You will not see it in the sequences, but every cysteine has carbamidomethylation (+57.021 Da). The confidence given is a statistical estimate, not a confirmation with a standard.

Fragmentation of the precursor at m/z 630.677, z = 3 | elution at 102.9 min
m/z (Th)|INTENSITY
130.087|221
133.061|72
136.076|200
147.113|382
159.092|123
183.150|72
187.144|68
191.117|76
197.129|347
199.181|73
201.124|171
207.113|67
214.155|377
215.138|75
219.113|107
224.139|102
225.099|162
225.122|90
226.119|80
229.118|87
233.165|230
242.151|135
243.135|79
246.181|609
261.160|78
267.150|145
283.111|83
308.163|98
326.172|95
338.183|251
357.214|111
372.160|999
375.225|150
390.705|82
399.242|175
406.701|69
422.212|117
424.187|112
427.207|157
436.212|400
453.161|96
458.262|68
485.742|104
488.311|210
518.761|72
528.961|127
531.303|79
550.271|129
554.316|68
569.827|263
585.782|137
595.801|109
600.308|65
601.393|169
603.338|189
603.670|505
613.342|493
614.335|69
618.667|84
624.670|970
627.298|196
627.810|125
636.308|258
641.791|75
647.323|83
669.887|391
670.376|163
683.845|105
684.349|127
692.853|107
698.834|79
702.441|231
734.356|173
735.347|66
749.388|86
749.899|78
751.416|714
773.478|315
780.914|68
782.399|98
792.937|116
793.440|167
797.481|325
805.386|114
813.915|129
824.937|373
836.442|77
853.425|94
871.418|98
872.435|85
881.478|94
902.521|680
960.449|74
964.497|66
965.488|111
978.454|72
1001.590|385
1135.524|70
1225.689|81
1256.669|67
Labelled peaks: y1 (147.113); y2 (246.181); y3 (375.225); y4 (488.311); y5 (601.393); y6 (702.441); y7 (773.478); y8 (902.521); y9 (1001.590); y10^2 (569.827); y11 (1225.689); y11^2 (613.342); y12^2 (669.887); y13^2 (751.416); y14^2 (824.937); y15^2 (881.478); b2 (242.151); y1-17 (130.087); y3-18 (357.214); y14-64^2 (792.937); b2-18 (224.139); b2-17 (225.122); b3-17 (372.160); b5-18 (647.323); b6-18 (734.356); b6-17 (735.347); b7-18 (871.418); b7-18^2 (436.212); b8-18^2 (485.742); b9-18^2 (550.271); b10-18^2 (585.782); b11-18^2 (636.308); b12-18^2 (692.853); b13-18^2 (749.388); b14-18^2 (813.915); a2 (214.155); precursor-18^3 (624.670); int. TI-28 (187.144); int. TI-18 (197.129); int. LS (201.124); int. TI (215.138); int. SH (225.099); int. VE (229.118); int. LE (243.135); int. LSH (338.183); immonium Y (136.076); y14-64^2 13C (793.440)
First choice: QLM[Oxidation]YLSHVEATILEVK
Conf.: 99%
Modified residues: oxidation on M3
Calculated monoisotopic mass: 1888.9968 Da
Backbone bonds with an ion: 15 of 15
Residues whose order the peaks leave open: none

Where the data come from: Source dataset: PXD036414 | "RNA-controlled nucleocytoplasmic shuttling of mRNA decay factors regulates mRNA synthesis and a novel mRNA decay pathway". The biological material was derived from Saccharomyces cerevisiae. Experimental condition: treatment: anti-FLAG pull-down (bait Xrn1-FLAG); extract: SDS-PAGE in-gel tryptic digest. Peptides were produced with trypsin as the protease. Instrument: Q Exactive (fragmentation by HCD).